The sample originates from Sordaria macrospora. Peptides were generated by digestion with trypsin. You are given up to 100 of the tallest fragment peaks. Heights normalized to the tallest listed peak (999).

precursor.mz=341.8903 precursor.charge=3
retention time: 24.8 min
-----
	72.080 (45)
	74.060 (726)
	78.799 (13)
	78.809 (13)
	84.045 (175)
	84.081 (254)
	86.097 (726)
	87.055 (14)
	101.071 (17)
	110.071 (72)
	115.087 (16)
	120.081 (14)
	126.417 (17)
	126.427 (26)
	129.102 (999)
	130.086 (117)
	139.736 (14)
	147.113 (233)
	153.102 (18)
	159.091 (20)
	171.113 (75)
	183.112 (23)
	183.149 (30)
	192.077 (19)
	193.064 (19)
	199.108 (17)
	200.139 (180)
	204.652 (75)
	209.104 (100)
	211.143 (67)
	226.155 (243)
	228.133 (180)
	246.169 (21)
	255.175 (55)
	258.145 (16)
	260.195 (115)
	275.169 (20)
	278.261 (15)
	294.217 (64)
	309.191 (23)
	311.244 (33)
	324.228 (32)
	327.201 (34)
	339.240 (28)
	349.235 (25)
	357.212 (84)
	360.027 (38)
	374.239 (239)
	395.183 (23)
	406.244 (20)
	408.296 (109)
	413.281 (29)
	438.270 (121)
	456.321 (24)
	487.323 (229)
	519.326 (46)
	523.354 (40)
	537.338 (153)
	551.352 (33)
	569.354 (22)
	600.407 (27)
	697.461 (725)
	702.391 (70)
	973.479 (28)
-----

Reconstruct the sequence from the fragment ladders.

Neutral mass 1022.649 Da (precursor m/z 341.8903, 3+).

With water plus a proton (19.018) as the starting point, the y ladder from the C-terminus reads:
y1 147.113: +128.095 = K
y2 260.195: +113.082 = L/I
y3 374.239: +114.044 = N
y4 487.323: +113.084 = L/I
y5 600.407: +113.084 = L/I
y6 697.461: +97.054 = P
Difference between MH+ and the last y ion: 326.20 = residues left unassigned

Reading the b ions from the N-terminus, with a proton (1.007) as the start:
b2 199.108: +198.101 = a gap that fits P + T (order open)
b3 327.201: +128.093 = K
b5 537.338: +210.137 = a gap that fits L/I + P (order open)

That gives [198.101]KPLLNLK; these steps do not settle the rest. Read L as L or I.

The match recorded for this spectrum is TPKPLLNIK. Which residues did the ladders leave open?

TP accounts for the 198.101 gap (calc. 198.100).
Whole peptide: calculated 1022.649 Da, measured 1022.649.

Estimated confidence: 99%
Fragment annotation: 147.113 = y1 | 74.060 = y1 2+ | 260.195 = y2 | 374.239 = y3 | 487.323 = y4 | 600.407 = y5 | 697.461 = y6 | 349.235 = y6 2+ | 413.281 = y7 2+ | 199.108 = b2 | 327.201 = b3 | 537.338 = b5 | 129.102 = y1-H2O | 130.086 = y1-NH3 | 357.212 = y3-NH3 | 309.191 = b3-H2O | 406.244 = b4-H2O | 519.326 = b5-H2O | 171.113 = a2 | 183.149 = int(PL-CO) | 200.139 = int(LN-CO) | 211.143 = int(PL) | 226.155 = int(PK) | 228.133 = int(LN) | 324.228 = int(PLL) | 339.240 = int(KPL) | 438.270 = int(PLLN) | 551.352 = int(PLLNI) | 84.081 = K-NH3 immonium | 86.097 = L/I immonium | 87.055 = N immonium